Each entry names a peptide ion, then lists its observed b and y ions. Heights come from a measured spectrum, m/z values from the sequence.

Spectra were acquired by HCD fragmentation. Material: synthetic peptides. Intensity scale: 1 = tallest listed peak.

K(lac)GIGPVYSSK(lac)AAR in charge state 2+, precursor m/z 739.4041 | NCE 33
{175.119, 0.08} y1
{246.156, 0.03} y2
{258.145, 0.43} b2
{317.193, 0.04} y3
{371.229, 0.43} b3
{428.250, 0.08} b4
{517.309, 0.03} y4
{525.303, 0.01} b5
{525.783, 0.08} y9++
{554.293, 0.03} y10++
{604.341, 0.08} y5
{610.835, 0.01} y11++
{624.372, 0.02} b6
{691.373, 0.24} y6
{854.437, 0.44} y7
{953.505, 0.10} y8
{1050.558, 0.61} y9
{1107.579, 1.00} y10
{1161.615, 0.01} b10
{1220.663, 0.13} y11
{1277.685, 0.20} y12

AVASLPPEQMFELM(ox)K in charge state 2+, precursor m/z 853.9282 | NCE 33
{147.113, 0.35} y1
{171.113, 1.00} b2
{242.150, 0.39} b3
{294.148, 0.14} y2
{329.182, 0.42} b4
{407.232, 0.07} y3
{442.266, 0.04} b5
{536.275, 0.05} y4
{584.772, 0.08} y9++
{633.299, 0.23} y10++
{683.343, 0.07} y5
{814.384, 0.08} y6
{818.410, 0.02} y14++
{942.442, 0.09} y7
{1168.538, 0.10} y9
{1265.590, 0.36} y10

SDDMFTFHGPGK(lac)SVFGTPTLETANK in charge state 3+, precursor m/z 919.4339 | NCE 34
{147.113, 0.61} y1
{203.066, 0.26} b2
{261.156, 0.21} y2
{318.093, 1.00} b3
{332.193, 0.34} y3
{433.241, 0.36} y4
{437.237, 0.10} y8++
{449.134, 0.09} b4
{562.283, 0.24} y5
{596.202, 0.07} b5
{675.367, 0.17} y6
{776.415, 0.26} y7
{873.468, 0.62} y8
{974.515, 0.13} y9
{981.377, 0.09} b8
{1031.537, 0.40} y10
{1178.605, 0.36} y11
{1192.473, 0.11} b11
{1248.573, 0.24} b23++
{1364.706, 0.17} y13

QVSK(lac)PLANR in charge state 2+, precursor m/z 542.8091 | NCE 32
{175.119, 0.23} y1
{228.134, 0.11} b2
{285.672, 0.07} y5++
{289.162, 0.03} y2
{315.166, 0.05} b3
{360.199, 0.08} y3
{385.730, 0.03} y6++
{473.283, 0.03} y4
{570.336, 1.00} y5
{612.335, 0.01} b5
{725.419, 0.01} b6
{770.452, 0.07} y6
{857.484, 0.46} y7
{956.552, 0.03} y8

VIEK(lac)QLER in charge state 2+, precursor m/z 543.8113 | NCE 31
{175.119, 0.17} y1
{213.160, 0.27} b2
{304.162, 0.11} y2
{342.202, 0.04} b3
{373.214, 0.04} y5++
{392.234, 0.01} b6++
{417.246, 0.10} y3
{437.735, 0.03} y6++
{494.277, 0.06} y7++
{542.318, 0.01} b4
{545.304, 0.23} y4
{670.377, 0.01} b5
{745.420, 0.30} y5
{783.461, 0.01} b6
{874.463, 1.00} y6
{987.547, 0.10} y7

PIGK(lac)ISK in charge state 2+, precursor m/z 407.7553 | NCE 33
{147.113, 1.00} y1
{211.144, 0.20} b2
{234.145, 0.72} y2
{347.229, 0.45} y3
{604.366, 0.98} y5
{717.451, 0.58} y6

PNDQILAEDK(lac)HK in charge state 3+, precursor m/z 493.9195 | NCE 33
{147.113, 0.20} y1
{212.103, 0.18} b2
{242.648, 0.06} y3++
{284.172, 0.26} y2
{300.161, 0.03} y4++
{327.130, 0.30} b3
{364.682, 0.04} y5++
{400.201, 0.15} y6++
{455.188, 1.00} b4
{456.743, 0.06} y7++
{484.288, 0.22} y3
{568.273, 0.56} b5
{599.315, 0.26} y4
{681.357, 0.07} b6
{691.849, 0.02} y11++
{728.357, 0.39} y5
{799.394, 0.97} y6
{912.479, 0.35} y7
{1025.563, 0.08} y8

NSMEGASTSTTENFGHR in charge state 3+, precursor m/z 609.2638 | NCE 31
{175.119, 1.00} y1
{202.082, 0.60} b2
{258.638, 0.04} y4++
{312.178, 0.17} y2
{333.123, 0.40} b3
{369.199, 0.39} y3
{430.704, 0.08} y7++
{462.165, 0.04} b4
{481.228, 0.03} y8++
{516.268, 0.32} y4
{519.187, 0.03} b5
{524.744, 0.21} y9++
{575.268, 0.10} y10++
{618.784, 0.32} y11++
{630.311, 0.33} y5
{654.302, 0.15} y12++
{682.813, 0.17} y13++
{747.334, 0.10} y14++
{759.353, 0.35} y6
{812.855, 0.04} y15++
{860.401, 0.24} y7
{961.449, 0.18} y8
{1048.481, 0.31} y9
{1149.528, 0.19} y10
{1236.560, 0.18} y11
{1364.619, 0.05} y13
{1493.661, 0.03} y14

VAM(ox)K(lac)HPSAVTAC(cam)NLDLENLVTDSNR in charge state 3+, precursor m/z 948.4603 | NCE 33
{171.113, 0.15} b2
{175.119, 0.49} y1
{289.162, 0.09} y2
{376.194, 0.58} y3
{455.726, 0.13} b8++
{491.221, 0.29} y4
{505.260, 0.11} b9++
{555.784, 0.20} b10++
{591.303, 0.11} b11++
{592.269, 0.96} y5
{655.323, 0.36} b5
{691.337, 0.94} y6
{804.421, 0.49} y7
{839.408, 0.07} b7
{910.445, 0.27} b8
{918.464, 1.00} y8
{1009.514, 0.63} b9
{1047.506, 0.76} y9
{1077.022, 0.43} b19++
{1110.561, 0.18} b10
{1160.591, 0.56} y10
{1181.598, 0.48} b11
{1275.618, 0.81} y11
{1337.134, 0.10} y23++
{1502.745, 0.08} y13